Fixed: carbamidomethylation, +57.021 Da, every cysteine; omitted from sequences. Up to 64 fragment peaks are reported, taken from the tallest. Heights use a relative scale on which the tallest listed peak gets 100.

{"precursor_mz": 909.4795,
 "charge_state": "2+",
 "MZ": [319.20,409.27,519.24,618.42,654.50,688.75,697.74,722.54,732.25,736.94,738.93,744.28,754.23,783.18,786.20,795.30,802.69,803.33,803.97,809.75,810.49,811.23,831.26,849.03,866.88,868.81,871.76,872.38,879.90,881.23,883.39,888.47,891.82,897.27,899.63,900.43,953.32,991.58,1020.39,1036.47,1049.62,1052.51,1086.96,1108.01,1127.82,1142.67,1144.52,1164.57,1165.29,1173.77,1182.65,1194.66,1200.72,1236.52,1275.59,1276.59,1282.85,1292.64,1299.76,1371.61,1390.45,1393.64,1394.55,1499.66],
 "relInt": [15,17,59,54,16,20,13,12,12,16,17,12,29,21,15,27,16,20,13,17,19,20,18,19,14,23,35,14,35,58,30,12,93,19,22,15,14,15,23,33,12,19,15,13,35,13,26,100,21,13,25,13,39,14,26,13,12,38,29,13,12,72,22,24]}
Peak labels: 319.20 (y_3), 519.24 (y_5), 618.42 (y_6), 1020.39 (y_10), 1164.57 (y_12), 1292.64 (y_13), 1393.64 (y_14), 654.50 (b_6), 1200.72 (b_12), 1299.76 (b_13), 888.47 (y_9-NH3), 1275.59 (y_13-NH3), 1182.65 (b_12-H2O), 1276.59 (y_13-NH3 isotope), 1394.55 (y_14 isotope)
Candidate sequences:
- IVVITQGSDSTVVAEDGK 99%
Elemental formula: C77H132N20O30; Calculated monoisotopic mass: 1816.9418 Da; Precursor error: +1.4 ppm; Matched intensity: 34%; Cleavages seen: 7 of 17; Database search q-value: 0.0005; Taxon: Ceratopteris richardii

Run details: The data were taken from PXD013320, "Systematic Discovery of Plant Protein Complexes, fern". Source organism: Ceratopteris richardii. Sample details: run type: fraction series; material: frond extract; extract: native extract, size exclusion chromatography. Cleaved with trypsin. Note that the instrument was Orbitrap Fusion. Fragment m/z values are accurate only to about 0.5.